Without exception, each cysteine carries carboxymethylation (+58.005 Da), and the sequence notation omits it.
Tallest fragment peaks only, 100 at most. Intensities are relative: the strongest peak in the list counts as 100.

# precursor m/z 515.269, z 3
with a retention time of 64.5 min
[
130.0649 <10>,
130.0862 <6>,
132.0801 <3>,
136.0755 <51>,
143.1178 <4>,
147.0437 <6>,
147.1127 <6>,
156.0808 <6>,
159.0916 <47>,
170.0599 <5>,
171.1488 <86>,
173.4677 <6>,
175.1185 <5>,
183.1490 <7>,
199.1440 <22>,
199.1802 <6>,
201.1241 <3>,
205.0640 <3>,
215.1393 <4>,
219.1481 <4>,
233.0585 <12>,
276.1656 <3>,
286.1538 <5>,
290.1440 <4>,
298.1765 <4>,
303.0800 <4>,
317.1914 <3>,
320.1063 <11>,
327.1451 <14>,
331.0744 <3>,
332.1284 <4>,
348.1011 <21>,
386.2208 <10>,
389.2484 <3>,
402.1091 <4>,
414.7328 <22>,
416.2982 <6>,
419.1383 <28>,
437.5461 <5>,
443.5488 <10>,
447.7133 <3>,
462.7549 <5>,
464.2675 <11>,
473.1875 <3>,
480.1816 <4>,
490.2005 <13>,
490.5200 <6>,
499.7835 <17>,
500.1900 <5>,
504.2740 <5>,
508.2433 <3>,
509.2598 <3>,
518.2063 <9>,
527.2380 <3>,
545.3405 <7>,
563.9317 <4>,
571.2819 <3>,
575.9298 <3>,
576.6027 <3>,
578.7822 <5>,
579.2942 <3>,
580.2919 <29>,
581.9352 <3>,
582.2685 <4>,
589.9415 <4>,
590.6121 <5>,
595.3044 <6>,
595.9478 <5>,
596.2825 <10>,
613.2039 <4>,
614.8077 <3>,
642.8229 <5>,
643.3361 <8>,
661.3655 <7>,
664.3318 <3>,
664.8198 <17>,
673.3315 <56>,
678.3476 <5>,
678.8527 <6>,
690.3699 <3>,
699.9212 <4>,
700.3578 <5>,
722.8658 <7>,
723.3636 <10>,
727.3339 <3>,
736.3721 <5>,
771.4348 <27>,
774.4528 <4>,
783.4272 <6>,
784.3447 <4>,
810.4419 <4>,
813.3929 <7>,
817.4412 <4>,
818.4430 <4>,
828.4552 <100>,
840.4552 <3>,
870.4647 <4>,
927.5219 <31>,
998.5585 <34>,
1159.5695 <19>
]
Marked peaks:
- 147.1127: y1 +K
- 416.2982: y3 +LR
- 545.3405: y4 +E
- 771.4348: y6 +PE
- 386.2208: y6(2+)
- 828.4552: y7 +G
- 414.7328: y7(2+)
- 927.5219: y8 +V
- 464.2675: y8(2+)
- 998.5585: y9 +A
- 499.7835: y9(2+)
- 1159.5695: y10 +C
- 580.2919: y10(2+)
- 673.3315: y11(2+) +W
- 722.8658: y12(2+) +V
- 199.1440: b2 +VV
- 130.0862: y1-NH3
- 810.4419: y7-H2O
- 571.2819: y10-H2O(2+)
- 664.3318: y11-H2O(2+)
- 664.8198: y11-NH3(2+)
- 171.1488: a2
- 205.0640: internal CA-CO
- 233.0585: internal CA
- 286.1538: internal VW
- 320.1063: internal WC-CO
- 332.1284: internal CAV
- 348.1011: internal WC
- 419.1383: internal WCA
- 518.2063: internal VWCA
- 159.0916: Imm-W
- 723.3636: y12(2+) isotope
Ranked matches:
* VVWCAVGPEELRK, probability 99%
Mods: only the fixed ones | Theoretical neutral mass: 1542.7864 Da | Intensity explained: 64% | Cleavages seen: 10 of 12 | Measured neutral mass: 1542.785 Da | Stretches of unproven order: P8-E9, L11-R12

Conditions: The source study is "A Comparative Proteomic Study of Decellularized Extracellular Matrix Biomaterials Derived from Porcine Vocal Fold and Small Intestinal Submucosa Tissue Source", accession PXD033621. The sample comes from Sus scrofa. Experimental condition: material: vocal fold; treatment: native (not decellularized). The digesting enzyme was trypsin. Mass spectrometer used: Orbitrap Fusion.